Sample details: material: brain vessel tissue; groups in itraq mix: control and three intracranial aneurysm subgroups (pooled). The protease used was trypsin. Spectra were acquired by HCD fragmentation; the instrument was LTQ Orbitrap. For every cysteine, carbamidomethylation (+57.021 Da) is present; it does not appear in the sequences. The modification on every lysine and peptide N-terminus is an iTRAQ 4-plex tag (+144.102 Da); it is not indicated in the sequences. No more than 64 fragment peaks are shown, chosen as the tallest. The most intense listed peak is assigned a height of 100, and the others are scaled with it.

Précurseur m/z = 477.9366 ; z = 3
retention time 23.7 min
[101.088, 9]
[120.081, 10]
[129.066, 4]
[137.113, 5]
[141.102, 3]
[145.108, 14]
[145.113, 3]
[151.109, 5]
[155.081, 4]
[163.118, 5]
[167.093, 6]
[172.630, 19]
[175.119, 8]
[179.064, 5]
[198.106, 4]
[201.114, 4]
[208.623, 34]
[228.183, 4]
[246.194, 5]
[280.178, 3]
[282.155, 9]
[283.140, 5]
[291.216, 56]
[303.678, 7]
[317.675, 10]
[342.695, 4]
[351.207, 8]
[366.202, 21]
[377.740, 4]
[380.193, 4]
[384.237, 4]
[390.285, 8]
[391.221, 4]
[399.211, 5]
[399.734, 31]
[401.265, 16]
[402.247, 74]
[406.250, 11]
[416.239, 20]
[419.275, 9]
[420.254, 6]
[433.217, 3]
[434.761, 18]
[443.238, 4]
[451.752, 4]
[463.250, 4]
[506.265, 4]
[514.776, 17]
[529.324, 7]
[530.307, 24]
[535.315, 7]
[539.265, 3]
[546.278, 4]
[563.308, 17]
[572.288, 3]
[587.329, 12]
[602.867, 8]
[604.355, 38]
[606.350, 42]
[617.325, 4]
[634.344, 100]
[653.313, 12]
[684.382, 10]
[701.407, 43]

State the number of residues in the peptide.
10 residues in total.

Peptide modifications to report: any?
Negative.

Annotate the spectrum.
* 291.216 = y1+
* 419.275 = y2+
* 604.355 = y4+
* 701.407 = y5+
* 351.207 = y5++
* 399.734 = y6++
* 151.109 = b1++
* 416.239 = b2+
* 208.623 = b2++
* 563.308 = b3+
* 282.155 = b3++
* 634.344 = b4+
* 317.675 = b4++
* 366.202 = b5++
* 443.238 = b7++
* 401.265 = y2-H2O+
* 402.247 = y2-NH3+
* 529.324 = y3-H2O+
* 530.307 = y3-NH3+
* 587.329 = y4-NH3+
* 684.382 = y5-NH3+
* 342.695 = y5-NH3++
* 391.221 = y6-NH3++
* 399.211 = b2-NH3+
* 546.278 = b3-NH3+
* 535.315 = a3+
* 606.350 = a4+
* 155.081 = internal-PG
* 283.140 = internal-PGQ
* 380.193 = internal-PPGQ
* 120.081 = F immonium
* 145.108 = tag ion

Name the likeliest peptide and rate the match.
RDFAPPGQQK, confident

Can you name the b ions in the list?
b1, b2, b3, b4, b5 and b7.

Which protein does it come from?
Voltage-gated monoatomic cation channel TMEM109 (TMEM109, Q9BVC6), residues 37 to 46.

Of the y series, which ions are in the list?
y1, y2, y4, y5 and y6.

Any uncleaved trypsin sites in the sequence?
1, after R1.